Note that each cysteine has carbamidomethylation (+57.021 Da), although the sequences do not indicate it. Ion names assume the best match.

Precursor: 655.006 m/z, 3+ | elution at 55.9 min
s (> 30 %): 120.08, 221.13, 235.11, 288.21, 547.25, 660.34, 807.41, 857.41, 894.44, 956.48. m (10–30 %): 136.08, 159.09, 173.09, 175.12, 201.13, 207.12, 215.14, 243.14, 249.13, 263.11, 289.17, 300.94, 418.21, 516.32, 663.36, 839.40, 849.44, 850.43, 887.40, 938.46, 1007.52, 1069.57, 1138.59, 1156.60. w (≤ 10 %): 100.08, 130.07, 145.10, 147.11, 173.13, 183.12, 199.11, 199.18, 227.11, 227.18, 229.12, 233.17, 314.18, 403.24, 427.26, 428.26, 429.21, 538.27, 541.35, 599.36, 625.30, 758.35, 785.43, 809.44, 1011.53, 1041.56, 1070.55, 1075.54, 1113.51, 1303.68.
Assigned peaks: y1 +R = 175.12; y2 +N = 289.17; y3 +E = 418.21; y4 +E = 547.25; y5 +I = 660.34; y6 +F = 807.41; y7 +S = 894.44; y8 +I = 1007.52; b2 +EV = 229.12; b7 = 857.41; b7^2 = 429.21; b8 +V = 956.48; b9 +I = 1069.57; b10 +S = 1156.60; b11 +F = 1303.68; b7-H2O = 839.40; b10-H2O = 1138.59; a2 = 201.13; internal SF-CO = 207.12; internal IE-CO = 215.14; internal SF = 235.11; internal IE = 243.14; immonium F = 120.08
Possible sequences:
- EVLRDEDVISFIEENR (prob. 99%)
Mods: none
Chemical formula: C84H135N23O31
Theoretical neutral mass: 1961.9694 Da
Bond coverage: 10 of 15
Measured neutral mass: 1961.996 Da

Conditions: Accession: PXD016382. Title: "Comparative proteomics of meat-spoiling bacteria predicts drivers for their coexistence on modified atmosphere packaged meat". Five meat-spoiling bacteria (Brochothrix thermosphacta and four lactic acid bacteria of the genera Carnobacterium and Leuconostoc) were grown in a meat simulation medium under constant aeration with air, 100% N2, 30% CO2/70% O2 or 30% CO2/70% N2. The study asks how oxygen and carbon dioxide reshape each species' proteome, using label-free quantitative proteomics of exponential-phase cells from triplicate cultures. Experimental condition: material: bacterial cells; medium: meat simulation medium; time: exponential growth phase. The peptides result from digestion with trypsin. Setup: Q Exactive HF-X, HCD.